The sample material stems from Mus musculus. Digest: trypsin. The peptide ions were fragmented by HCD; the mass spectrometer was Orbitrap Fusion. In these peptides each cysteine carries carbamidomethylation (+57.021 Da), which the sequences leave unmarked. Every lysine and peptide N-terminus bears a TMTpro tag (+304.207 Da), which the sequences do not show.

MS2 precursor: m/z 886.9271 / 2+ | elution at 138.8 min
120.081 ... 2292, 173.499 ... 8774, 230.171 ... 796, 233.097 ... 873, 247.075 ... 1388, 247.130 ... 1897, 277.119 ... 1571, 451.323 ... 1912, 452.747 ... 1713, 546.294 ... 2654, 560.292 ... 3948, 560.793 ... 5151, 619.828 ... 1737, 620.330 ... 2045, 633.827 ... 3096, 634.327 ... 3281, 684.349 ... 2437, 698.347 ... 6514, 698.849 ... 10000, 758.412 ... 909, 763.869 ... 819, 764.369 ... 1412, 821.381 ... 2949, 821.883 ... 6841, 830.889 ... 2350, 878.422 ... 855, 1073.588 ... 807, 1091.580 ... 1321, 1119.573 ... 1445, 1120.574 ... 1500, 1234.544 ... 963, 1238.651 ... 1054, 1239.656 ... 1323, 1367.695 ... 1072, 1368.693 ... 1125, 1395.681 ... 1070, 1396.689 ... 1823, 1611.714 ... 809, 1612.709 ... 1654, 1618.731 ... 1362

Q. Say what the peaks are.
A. 698.849 b10^2 13C, 698.347 b10^2, 560.793 b8^2 13C, 560.292 b8^2, 634.327 b9^2 13C, 633.827 b9^2, 821.381 b12^2, 120.081 immonium F, 247.130 y2, 452.747 b6^2, 1120.574 b8 13C, 1119.573 b8, 764.369 b11^2 13C, 1091.580 a8, 1368.693 a10 13C, 1367.695 a10, 1395.681 b10, 758.412 b5-17, 878.422 precursor-17^2, 763.869 b11^2

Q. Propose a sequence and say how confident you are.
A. RAGGEESQFEMDI
Posterior probability: 99%
Other candidates: none close

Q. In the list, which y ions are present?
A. y2.

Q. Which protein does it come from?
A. Eukaryotic translation initiation factor 4E-binding protein 1 (Eif4ebp1, Q60876), residues 105 to 117.